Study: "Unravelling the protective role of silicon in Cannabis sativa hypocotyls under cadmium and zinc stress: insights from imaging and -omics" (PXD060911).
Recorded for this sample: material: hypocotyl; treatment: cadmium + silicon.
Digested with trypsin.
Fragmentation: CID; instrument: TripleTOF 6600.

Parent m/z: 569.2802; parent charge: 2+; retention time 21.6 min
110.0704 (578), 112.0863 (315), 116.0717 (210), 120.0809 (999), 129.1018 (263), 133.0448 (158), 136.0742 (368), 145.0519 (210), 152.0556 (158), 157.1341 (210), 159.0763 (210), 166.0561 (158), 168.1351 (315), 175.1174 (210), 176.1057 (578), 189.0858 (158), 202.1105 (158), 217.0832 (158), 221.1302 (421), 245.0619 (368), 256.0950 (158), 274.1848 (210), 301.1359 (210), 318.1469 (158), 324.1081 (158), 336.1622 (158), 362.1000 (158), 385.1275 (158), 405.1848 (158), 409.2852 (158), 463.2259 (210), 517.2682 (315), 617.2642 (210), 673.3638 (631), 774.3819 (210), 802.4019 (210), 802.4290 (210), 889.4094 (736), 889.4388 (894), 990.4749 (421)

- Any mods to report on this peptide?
  Negative.

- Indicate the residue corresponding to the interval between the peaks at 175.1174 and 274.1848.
  Gap: 99.0674 | Match: valine (V) | Residue mass: 99.0684

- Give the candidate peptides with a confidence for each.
  FTSEGVENVR
Estimated probability: 99%

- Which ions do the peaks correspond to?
  immonium R-NH3 (112.0863), immonium F (120.0809), y1 (175.1174), y2 (274.1848), y4 (517.2682), y7 (802.4019), y9 (990.4749)

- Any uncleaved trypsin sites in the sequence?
  The peptide contains none.

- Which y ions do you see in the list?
  y1, y2, y4, y7 and y9.

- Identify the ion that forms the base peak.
  The annotation at m/z 120.0809 is immonium F, which stands for the immonium ion of phenylalanine.